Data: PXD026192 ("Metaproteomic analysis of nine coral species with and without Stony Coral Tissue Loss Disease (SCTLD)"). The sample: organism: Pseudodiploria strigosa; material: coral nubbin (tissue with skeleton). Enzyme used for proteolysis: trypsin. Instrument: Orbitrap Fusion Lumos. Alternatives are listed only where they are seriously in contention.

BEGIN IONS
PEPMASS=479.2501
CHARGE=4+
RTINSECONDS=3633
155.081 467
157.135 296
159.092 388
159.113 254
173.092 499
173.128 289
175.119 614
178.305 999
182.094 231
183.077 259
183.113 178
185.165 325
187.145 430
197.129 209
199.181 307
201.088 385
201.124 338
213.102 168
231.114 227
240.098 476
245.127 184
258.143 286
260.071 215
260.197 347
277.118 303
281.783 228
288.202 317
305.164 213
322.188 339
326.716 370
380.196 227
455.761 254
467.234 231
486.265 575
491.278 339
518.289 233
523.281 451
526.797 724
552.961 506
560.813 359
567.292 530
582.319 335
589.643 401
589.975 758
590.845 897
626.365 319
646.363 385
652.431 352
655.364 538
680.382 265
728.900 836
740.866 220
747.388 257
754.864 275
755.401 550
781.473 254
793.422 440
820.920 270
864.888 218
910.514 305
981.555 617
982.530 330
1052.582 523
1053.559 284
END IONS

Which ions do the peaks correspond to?
240.098 b2-H2O, 260.197 y2, 326.716 y5²⁺, 455.761 y7²⁺, 486.265 y12³⁺, 491.278 y8²⁺, 518.289 y9-NH3²⁺, 526.797 y9²⁺, 552.961 y14³⁺, 590.845 y10²⁺, 646.363 y11-H2O²⁺, 652.431 y5, 655.364 y11²⁺, 728.900 y12²⁺, 781.473 y6, 793.422 y13²⁺, 910.514 y7, 981.555 y8, 1052.582 y9

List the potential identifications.
[Acetyl]-SQAEFEKAAEEVRHLK [99%]

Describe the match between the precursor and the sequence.
Compared with the calculated m/z (479.2483), the error amounts to +3.7 ppm.

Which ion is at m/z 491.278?
Assignment for m/z 491.278: y8²⁺, i.e. the last 8 residues (AEEVRHLK), charge 2+.

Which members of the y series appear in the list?
y2, y5, y6, y7, y8, y9, y10, y11, y12, y13 and y14.

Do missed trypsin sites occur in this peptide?
The missed-cleavage count is 2, with no cut after K7 and R13.